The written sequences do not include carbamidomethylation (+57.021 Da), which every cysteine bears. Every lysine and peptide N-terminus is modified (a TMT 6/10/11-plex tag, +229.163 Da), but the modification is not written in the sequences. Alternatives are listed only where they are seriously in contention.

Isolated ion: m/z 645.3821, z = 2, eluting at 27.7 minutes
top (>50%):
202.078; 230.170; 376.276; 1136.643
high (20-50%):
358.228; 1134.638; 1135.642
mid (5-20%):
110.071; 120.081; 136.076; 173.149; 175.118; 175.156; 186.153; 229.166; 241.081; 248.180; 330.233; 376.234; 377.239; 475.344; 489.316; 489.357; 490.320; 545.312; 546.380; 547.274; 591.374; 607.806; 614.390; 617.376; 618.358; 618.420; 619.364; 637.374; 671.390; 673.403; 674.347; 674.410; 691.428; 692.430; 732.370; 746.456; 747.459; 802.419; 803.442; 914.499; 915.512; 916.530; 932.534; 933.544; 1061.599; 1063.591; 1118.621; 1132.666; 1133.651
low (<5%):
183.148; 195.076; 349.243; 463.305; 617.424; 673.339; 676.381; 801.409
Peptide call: QWEAGIK
Conf.: 99%
Molecular formula: C54[13C]8H98N12[15N]2O15
Calculated monoisotopic mass: 1288.7545 Da
Precursor mass error: -3.8 ppm
Share of listed intensity explained: 28%
Backbone bonds with an ion: 6 of 6
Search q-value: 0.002
Residues whose order the peaks leave open: none
Peak labels:
cleaved tag: 230.170
a1: 330.233
b1: 358.228
y1: 376.276
y2: 489.357
y3: 546.380
y4: 617.424
b3: 673.339
y5: 746.456
b5: 801.409
b6: 914.499
y6-17: 915.512
y6: 932.534

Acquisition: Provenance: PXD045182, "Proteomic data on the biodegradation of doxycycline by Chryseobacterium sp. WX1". Source organism: Chryseobacterium sp. P567. The sample: strain: WX1; material: cells; time: 24 h; medium: doxycycline degradation medium. Proteolysis was carried out with trypsin. These are HCD spectra acquired on Orbitrap Exploris 480.